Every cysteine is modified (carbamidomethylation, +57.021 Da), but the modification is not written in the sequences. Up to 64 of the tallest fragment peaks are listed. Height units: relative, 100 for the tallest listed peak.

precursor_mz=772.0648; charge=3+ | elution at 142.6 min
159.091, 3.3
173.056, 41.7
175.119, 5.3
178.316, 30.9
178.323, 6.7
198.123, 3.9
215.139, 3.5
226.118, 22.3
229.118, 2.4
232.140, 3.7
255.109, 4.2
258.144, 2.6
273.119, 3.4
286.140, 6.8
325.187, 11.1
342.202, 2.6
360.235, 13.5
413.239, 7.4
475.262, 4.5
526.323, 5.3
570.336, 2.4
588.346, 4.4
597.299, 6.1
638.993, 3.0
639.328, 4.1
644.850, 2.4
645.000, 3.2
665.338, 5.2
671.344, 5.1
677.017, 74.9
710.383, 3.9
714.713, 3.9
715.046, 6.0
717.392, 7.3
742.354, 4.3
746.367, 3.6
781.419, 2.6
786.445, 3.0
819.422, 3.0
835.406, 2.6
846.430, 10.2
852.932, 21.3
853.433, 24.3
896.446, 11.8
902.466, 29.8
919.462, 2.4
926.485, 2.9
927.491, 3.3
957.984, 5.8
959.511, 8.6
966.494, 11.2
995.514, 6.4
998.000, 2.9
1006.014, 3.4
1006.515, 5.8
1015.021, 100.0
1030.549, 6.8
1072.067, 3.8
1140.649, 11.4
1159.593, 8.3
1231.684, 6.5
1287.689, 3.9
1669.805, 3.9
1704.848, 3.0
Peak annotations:
b1: 173.056
y1: 175.119
internal PQ-CO: 198.123
internal PQ: 226.118
internal LD: 229.118
y2: 232.140
a2: 258.144
b2: 286.140
internal PQV: 325.187
y3: 360.235
y4: 475.262
y5-H2O: 570.336
y5: 588.346
y18+++: 677.017
y19+++: 714.713
y19+++ iso1: 715.046
y6: 717.392
y7: 846.430
y15++: 852.932
y15++ iso1: 853.433
y16++: 902.466
y17-NH3++: 957.984
y8: 959.511
y17++: 966.494
y18-H2O++: 1006.014
y18-NH3++: 1006.515
y18++: 1015.021
y9: 1030.549
y10: 1159.593
y11: 1287.689
y15: 1704.848
Interpretation: [+43.0058]-EIPQVCGSLKEALEELDKGR [0.90]
Theoretical neutral mass: 2313.1635 Da
Mass error: +3.9 ppm
Explained intensity: 72%
Bond coverage: 16 of 19
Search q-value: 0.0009
Observed mass: 2313.173 Da
Residues whose order the peaks leave open: C6-L9

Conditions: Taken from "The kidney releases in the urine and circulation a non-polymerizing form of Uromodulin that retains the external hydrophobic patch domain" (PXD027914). Sample conditions: organism: Homo sapiens; method: Orbitrap Fusion Lumos, trypsin digest, EThcD. Protein cleavage by trypsin. Fragmentation | HCD.